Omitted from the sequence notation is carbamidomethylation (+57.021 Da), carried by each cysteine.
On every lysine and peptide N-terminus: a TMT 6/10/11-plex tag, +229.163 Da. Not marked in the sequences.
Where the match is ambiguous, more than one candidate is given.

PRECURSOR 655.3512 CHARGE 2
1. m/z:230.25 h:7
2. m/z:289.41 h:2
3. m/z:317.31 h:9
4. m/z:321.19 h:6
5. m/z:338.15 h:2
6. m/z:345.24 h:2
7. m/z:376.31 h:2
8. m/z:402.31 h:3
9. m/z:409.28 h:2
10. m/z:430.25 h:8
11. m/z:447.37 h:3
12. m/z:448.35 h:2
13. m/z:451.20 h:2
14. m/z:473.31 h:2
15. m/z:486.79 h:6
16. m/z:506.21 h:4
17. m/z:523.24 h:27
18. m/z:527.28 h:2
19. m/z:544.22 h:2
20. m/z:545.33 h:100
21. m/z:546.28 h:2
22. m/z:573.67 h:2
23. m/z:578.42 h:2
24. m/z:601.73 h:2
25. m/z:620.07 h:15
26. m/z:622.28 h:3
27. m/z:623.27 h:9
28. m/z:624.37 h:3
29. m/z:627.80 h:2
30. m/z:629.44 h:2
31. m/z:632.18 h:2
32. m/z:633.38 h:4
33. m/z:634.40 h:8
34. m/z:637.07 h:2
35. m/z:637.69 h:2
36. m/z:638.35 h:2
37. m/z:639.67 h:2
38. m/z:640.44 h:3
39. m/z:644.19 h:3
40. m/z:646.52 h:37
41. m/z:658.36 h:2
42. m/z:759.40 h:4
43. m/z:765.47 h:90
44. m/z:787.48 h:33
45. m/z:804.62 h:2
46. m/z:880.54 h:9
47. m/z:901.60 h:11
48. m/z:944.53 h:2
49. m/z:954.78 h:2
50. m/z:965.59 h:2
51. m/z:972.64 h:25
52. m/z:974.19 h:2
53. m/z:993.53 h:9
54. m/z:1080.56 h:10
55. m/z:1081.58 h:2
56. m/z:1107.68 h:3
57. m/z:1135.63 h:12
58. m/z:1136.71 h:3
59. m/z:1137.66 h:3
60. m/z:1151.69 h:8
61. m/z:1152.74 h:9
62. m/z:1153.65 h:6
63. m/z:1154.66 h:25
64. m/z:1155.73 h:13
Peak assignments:
289.41 → a1
317.31 → b1
321.19 → y2-NH3
338.15 → y2
402.31 → a2
409.28 → y3
430.25 → b2
506.21 → y4-NH3
523.24 → y4
527.28 → b3-H2O
545.33 → b3
546.28 → b3 M+1
634.40 → y5-H2O
640.44 → b4-H2O
646.52 → precursor-H2O++
658.36 → b4
765.47 → y6
787.48 → b5
880.54 → y7
901.60 → b6
972.64 → b7
993.53 → y8
1107.68 → a8
1135.63 → b8
1136.71 → b8 M+1
Likeliest peptide: SLDLENAYR
P(correct): 99%
Molecular formula: C54[13C]4H93N14[15N]O19
Theoretical neutral mass: 1308.6877 Da
Backbone bonds with an ion: 8 of 8
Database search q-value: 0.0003
Protein: F-box domain-containing protein (PAPYR_2923, A0ABQ8UVB5)
Protein positions: 251-259
Protein's organism: Paratrimastix pyriformis
Precursor neutral mass: 1308.688 Da

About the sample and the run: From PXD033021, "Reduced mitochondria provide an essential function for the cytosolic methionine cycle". The sample comes from Paratrimastix pyriformis. Cleaved with trypsin. Spectra were acquired by CID fragmentation; the instrument was Orbitrap Fusion. Fragments were measured at unit resolution, so match them within 0.5 m/z.